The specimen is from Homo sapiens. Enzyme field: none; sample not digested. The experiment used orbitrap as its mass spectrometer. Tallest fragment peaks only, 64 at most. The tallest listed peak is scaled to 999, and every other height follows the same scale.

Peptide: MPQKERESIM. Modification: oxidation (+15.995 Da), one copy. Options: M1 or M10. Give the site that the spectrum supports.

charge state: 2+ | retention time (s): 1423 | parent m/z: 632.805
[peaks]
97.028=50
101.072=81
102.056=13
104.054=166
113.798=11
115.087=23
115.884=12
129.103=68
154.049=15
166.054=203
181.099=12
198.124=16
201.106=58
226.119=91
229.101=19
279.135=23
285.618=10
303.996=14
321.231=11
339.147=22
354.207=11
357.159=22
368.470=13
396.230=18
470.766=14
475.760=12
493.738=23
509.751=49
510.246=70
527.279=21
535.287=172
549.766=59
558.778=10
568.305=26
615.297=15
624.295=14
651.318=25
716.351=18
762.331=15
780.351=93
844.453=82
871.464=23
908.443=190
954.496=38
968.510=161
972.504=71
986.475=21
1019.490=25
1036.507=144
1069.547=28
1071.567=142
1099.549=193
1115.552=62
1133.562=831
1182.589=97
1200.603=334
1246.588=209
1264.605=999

With the modification at M10, the peptide reads MPQKERESIM[Oxidation]. Agreement with y1 at 166.054, y7 at 908.443 and y9 at 1133.562 is found for M10 but not for M1.

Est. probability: 99%
Assigned peaks:
1264.605: precursor
1133.562: y9
166.054: y1
1099.549: b9
908.443: y7
104.054: M immonium
1036.507: y8
1071.567: a9
780.351: y6
226.119: internal-PQ
844.453: y7-CH4SO
101.072: Q immonium
972.504: y8-CH4SO
510.246: y8-NH3++
1115.552: y9-H2O
201.106: a2
509.751: y8-H2O++
651.318: y5
1019.490: y8-NH3
493.738: b8++
279.135: y2
357.159: b3
339.147: b3-H2O
986.475: b8
229.101: b2
198.124: internal-PQ-CO
762.331: y6-H2O
624.295: precursor-NH3++
102.056: E immonium
558.778: y9-NH3++